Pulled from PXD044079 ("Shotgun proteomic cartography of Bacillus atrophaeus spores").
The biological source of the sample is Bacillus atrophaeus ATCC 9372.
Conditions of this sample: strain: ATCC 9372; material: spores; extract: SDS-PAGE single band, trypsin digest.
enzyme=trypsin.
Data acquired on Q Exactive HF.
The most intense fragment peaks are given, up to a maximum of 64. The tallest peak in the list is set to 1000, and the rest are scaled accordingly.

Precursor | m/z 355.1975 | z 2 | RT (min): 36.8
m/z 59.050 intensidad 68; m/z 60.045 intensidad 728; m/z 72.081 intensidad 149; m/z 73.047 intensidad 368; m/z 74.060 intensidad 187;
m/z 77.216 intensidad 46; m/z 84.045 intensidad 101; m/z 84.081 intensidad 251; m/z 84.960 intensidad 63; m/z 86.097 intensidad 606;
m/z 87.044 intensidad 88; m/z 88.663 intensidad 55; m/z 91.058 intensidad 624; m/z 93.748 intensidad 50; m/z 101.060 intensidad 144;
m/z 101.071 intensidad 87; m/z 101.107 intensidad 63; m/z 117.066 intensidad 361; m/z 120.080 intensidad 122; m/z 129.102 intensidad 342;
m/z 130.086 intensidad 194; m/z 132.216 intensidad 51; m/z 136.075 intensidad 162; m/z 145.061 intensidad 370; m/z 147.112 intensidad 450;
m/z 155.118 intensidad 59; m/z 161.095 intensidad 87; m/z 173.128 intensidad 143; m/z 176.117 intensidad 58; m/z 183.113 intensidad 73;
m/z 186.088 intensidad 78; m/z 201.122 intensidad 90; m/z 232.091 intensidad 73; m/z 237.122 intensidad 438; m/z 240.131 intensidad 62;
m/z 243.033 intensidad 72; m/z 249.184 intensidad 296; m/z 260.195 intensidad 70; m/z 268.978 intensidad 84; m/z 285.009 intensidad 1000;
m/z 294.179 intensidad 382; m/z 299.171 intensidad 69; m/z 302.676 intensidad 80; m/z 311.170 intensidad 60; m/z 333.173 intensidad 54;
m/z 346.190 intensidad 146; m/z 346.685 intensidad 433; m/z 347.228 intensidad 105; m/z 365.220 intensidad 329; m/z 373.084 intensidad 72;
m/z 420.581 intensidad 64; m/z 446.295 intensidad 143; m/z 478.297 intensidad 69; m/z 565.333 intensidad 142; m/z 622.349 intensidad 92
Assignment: SGSLAFK (confidence 99%)
Mass error: -0.3 ppm | Cleavages seen: 6 of 6 | Protein match: Chaperone protein HtpG (htpG, A0ABN3ZK14) | Taxon: Bacillus atrophaeus | Neutral mass: 708.380 Da | Order taken from the database: none
Assigned peaks:
m/z 60.05: a1
m/z 84.08: immonium K-NH3
m/z 86.10: immonium L/I
m/z 101.11: immonium K
m/z 117.07: a2
m/z 120.08: immonium F
m/z 129.10: y1-H2O
m/z 130.09: y1-NH3
m/z 145.06: b2
m/z 147.11: y1
m/z 173.13: internal SL-CO
m/z 183.11: internal SL-H2O
m/z 201.12: internal SL
m/z 232.09: b3
m/z 294.18: y2
m/z 302.68: y6-H2O(2+)
m/z 346.19: prec-H2O(2+)
m/z 346.69: prec-NH3(2+)
m/z 365.22: y3
m/z 478.30: y4
m/z 565.33: y5
m/z 622.35: y6